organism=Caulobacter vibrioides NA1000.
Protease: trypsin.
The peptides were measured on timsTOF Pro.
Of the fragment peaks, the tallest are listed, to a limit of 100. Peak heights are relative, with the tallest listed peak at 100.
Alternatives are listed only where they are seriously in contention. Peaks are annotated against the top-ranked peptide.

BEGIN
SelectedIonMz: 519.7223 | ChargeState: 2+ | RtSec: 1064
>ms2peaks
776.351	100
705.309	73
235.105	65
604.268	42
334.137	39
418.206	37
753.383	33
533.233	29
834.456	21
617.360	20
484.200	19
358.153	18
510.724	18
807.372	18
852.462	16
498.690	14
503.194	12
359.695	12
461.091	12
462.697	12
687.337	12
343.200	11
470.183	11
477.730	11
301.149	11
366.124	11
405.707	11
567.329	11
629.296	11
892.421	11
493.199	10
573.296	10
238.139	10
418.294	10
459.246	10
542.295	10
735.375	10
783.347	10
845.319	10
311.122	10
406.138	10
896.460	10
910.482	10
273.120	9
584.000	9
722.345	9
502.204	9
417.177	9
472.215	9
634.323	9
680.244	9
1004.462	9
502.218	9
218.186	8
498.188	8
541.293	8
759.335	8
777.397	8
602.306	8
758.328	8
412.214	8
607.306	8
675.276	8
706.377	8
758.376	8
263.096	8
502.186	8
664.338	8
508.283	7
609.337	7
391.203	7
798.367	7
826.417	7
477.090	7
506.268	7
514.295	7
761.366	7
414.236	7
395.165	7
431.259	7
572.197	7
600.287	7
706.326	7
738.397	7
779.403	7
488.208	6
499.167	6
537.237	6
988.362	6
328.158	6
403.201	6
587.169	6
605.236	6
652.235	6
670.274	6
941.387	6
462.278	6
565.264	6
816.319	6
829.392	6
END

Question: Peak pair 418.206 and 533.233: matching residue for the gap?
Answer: Observed difference: 115.027. Matching residue: aspartate (D). Residue mass: 115.027.

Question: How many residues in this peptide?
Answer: Number of residues: 10.

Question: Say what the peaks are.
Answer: 418.206 [y(4)], 533.233 [y(5) +D], 604.268 [y(6) +A], 705.309 [y(7) +T], 776.351 [y(8) +A], 334.137 [b(3) +DFA], 273.120 [y(2)-NH3], 758.328 [y(8)-H2O], 759.335 [y(8)-NH3], 417.177 [b(4)-H2O], 488.208 [b(5)-H2O], 235.105 [a(2)], 510.724 [prec-H2O^2+]

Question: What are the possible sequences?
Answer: DFATADGADR - fairly high

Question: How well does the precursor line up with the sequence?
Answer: The deviation from the calculated m/z of 519.7280 is -10.9 ppm.

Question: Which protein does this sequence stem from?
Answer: Holliday junction branch migration complex subunit RuvB (ruvB, B8H454), residues 230 to 239.

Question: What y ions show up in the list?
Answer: y4, y5, y6, y7 and y8.

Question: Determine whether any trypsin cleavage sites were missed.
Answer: None were missed.